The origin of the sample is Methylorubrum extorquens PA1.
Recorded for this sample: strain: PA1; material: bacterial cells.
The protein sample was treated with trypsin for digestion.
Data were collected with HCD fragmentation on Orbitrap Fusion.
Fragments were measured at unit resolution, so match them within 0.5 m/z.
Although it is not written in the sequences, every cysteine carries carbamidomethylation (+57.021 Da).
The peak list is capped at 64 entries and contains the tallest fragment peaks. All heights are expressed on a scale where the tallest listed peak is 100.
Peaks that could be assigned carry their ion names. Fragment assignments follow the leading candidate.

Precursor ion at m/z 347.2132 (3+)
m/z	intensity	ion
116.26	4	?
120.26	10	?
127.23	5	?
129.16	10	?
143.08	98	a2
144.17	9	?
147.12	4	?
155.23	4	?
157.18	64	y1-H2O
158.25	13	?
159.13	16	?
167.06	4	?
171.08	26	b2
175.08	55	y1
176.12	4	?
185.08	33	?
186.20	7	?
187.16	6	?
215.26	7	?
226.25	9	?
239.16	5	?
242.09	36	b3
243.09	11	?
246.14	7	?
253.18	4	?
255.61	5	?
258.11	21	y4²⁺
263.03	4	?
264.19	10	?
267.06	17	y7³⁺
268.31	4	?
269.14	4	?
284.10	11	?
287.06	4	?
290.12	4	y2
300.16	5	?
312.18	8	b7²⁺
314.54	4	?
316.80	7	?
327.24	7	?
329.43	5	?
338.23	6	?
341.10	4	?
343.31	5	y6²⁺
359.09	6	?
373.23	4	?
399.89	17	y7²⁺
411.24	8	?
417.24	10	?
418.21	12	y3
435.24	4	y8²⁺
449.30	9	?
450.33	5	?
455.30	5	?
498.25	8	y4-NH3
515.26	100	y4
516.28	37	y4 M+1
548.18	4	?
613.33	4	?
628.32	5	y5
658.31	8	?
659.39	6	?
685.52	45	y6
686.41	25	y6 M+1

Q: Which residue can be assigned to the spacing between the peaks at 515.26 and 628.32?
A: Gap: 113.06 | Match: leucine or isoleucine (L/I) | Residue mass: 113.08

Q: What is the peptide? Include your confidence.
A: AVALGLPKDR
Confidence in the match: near certain, 99%

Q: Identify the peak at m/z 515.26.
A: Ion: y4. m/z: 515.26. Corresponds to the last 4 residues (PKDR), charge 1+.

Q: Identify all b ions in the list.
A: b2, b3 and b7.